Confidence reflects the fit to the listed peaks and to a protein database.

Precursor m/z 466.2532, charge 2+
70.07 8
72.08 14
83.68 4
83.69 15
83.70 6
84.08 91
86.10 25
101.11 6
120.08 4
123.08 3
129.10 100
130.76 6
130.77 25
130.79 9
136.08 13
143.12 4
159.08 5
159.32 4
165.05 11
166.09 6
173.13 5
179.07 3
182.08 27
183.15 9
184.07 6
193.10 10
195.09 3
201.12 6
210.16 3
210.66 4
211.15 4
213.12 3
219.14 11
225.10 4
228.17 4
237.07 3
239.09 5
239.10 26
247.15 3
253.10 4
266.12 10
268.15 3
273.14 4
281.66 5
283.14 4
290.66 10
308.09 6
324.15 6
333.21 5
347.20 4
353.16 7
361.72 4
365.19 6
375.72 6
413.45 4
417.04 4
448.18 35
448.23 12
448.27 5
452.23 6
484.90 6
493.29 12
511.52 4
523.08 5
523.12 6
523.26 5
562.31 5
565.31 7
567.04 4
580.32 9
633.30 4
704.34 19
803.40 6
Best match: KVAGHSLGY
P(correct): 99%
Mass error: -0.5 ppm
Explained intensity: 43%
Source protein: ELAV-like protein 1 (ELAVL1, Q15717)
Taxon: Homo sapiens
Stretches of unproven order: G4-H5
Ions assigned: Imm-K-17 (84.08) | y1 (182.08) | y2 (239.10) | Imm-L/I (86.10) | y7 (704.34) | Imm-V (72.08) | Imm-Y (136.08) | b5 (493.29) | internal-AGH (266.12) | b6^2 (290.66) | b6 (580.32) | internal-AGHS (353.16) | a1 (101.11) | b8^2 (375.72) | y8 (803.40) | internal-VAGH (365.19) | b6-18 (562.31) | b6-18^2 (281.66) | y6 (633.30) | b7^2 (347.20) | b2-17 (211.15) | b2 (228.17) | b2-18 (210.16) | b5^2 (247.15)

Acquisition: Sample source (organism): Homo sapiens. Protease digestion: not performed. Instrument used: Q Exactive HF.